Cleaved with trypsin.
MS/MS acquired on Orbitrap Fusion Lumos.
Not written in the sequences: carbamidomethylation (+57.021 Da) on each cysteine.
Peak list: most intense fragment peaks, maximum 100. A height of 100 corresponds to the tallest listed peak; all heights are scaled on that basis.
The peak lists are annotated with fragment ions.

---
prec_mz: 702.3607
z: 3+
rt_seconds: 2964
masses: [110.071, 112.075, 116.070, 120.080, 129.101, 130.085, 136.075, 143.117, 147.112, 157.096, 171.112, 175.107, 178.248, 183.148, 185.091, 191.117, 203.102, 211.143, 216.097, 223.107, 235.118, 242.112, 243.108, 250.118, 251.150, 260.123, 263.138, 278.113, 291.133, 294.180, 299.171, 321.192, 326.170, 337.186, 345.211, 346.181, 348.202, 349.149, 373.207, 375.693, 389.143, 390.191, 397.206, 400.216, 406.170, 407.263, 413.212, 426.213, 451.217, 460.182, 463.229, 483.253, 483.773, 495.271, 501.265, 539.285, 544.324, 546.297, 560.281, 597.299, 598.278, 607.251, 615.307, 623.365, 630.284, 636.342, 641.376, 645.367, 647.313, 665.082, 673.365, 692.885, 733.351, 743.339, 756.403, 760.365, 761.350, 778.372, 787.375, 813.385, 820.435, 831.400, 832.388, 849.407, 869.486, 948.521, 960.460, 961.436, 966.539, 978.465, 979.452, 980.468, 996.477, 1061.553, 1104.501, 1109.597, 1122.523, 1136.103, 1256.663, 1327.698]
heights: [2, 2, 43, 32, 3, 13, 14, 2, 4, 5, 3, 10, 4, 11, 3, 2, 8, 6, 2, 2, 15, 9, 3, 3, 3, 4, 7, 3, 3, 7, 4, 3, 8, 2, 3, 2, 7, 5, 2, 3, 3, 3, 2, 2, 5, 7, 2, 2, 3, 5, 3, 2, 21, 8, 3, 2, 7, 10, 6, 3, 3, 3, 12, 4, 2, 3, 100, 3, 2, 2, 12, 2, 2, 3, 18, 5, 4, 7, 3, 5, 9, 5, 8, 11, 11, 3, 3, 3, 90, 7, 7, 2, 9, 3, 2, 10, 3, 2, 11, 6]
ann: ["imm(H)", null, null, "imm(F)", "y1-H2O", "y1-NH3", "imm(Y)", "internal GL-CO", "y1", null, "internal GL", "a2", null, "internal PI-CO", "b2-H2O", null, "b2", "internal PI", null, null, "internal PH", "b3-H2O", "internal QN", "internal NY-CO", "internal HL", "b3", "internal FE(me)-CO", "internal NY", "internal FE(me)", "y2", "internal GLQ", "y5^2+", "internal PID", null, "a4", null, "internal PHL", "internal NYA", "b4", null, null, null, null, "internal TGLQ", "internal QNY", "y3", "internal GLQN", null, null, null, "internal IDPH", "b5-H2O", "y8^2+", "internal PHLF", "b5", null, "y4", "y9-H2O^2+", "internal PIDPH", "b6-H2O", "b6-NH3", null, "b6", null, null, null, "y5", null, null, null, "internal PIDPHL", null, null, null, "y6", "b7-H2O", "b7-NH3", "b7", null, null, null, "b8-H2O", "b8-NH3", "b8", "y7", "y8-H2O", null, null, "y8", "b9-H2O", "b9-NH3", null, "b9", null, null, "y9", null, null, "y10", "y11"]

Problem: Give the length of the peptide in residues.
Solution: Its length is 18 residues.

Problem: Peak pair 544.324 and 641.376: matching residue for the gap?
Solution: The residue mass of proline (P) is 97.053, which matches the gap of 97.052.

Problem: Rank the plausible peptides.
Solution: TTGLQNYAFE(me)PIDPHLFK - highly likely, 90%

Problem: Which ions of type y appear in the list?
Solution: y1, y2, y3, y4, y5, y6, y7, y8, y9, y10 and y11.

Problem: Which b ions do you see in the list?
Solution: b2, b3, b4, b5, b6, b7, b8 and b9.

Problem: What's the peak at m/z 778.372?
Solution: Ion b7 is the peak at m/z 778.372: the first 7 residues (TTGLQNY), charge 1+.